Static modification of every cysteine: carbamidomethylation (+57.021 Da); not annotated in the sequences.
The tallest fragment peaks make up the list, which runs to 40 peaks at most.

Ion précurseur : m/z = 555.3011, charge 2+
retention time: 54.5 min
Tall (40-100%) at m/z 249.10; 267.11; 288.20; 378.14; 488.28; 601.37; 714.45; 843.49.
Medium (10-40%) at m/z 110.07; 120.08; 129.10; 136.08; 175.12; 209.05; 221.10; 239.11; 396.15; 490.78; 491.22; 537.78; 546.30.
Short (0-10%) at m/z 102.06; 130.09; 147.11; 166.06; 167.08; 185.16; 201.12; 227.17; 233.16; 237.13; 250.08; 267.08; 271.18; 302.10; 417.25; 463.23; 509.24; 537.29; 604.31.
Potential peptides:
1. EHEILAEIR	0.99
Chemical formula: C48H80N14O16; Monoisotopic mass: 1108.5877 Da; Error: -0.0 ppm; Bonds covered: 8 of 8; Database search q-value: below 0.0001
Annotated peaks: 175.12 [y1]; 288.20 [y2]; 417.25 [y3]; 488.28 [y4]; 601.37 [y5]; 714.45 [y6]; 843.49 [y7]; 490.78 [y8++]; 267.11 [b2]; 396.15 [b3]; 509.24 [b4]; 271.18 [y2-NH3]; 249.10 [b2-H2O]; 378.14 [b3-H2O]; 491.22 [b4-H2O]; 604.31 [b5-H2O]; 102.06 [a1]; 239.11 [a2]; 546.30 [precursor-H2O++]; 227.17 [internal-IL]; 110.07 [H immonium]

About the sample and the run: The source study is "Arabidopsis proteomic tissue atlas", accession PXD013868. The analysed material came from Arabidopsis thaliana. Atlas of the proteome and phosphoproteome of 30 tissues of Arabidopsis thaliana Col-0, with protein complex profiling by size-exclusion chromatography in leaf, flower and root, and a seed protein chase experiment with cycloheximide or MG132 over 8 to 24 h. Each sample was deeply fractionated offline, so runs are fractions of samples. Enzyme used for proteolysis: trypsin. Acquisition: HCD on Q Exactive HF.